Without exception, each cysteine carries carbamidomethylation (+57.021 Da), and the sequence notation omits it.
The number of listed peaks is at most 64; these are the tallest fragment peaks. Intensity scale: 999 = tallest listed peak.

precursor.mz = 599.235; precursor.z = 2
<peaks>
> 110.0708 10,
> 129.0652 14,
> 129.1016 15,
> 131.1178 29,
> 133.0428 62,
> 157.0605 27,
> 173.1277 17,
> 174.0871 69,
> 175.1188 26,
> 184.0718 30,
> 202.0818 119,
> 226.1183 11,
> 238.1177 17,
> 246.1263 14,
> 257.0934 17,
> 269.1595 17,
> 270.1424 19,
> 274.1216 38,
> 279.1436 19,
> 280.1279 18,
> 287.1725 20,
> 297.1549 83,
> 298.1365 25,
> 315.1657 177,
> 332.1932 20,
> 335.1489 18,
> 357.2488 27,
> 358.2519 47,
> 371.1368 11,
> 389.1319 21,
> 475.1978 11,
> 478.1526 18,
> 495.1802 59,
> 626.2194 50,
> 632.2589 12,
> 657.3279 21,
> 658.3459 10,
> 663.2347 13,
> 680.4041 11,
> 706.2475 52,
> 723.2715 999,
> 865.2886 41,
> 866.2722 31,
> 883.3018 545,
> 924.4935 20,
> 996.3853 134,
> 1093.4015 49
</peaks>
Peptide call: NSLCPMCCR
Match confidence: confident
Molecular formula: C44H76N16O15S4
Monoisotopic mass: 1196.4559 Da
Bond coverage: 7 of 8
Precursor neutral mass: 1196.455 Da
Interpreted peaks: imm C(cam) (133.04) | a(2) (174.09) | y(1) (175.12) | b(2)-18 (184.07) | b(2) (202.08) | int. LC-28 (246.13) | int. LC (274.12) | a(3) (287.17) | b(3)-18 (297.15) | b(3)-17 (298.14) | b(3) (315.17) | y(2) (335.15) | int. CPM (389.13) | b(4) (475.20) | y(3)-17 (478.15) | y(3) (495.18) | y(4) (626.22) | y(5)-17 (706.25) | y(5) (723.27) | y(6)-17 (866.27) | y(6) (883.30) | y(7) (996.39)

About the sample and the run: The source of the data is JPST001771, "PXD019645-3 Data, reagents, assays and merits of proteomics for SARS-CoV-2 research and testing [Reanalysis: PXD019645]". Experimental condition: material: cells. The peptides result from digestion with trypsin. Acquired on Orbitrap Fusion Lumos.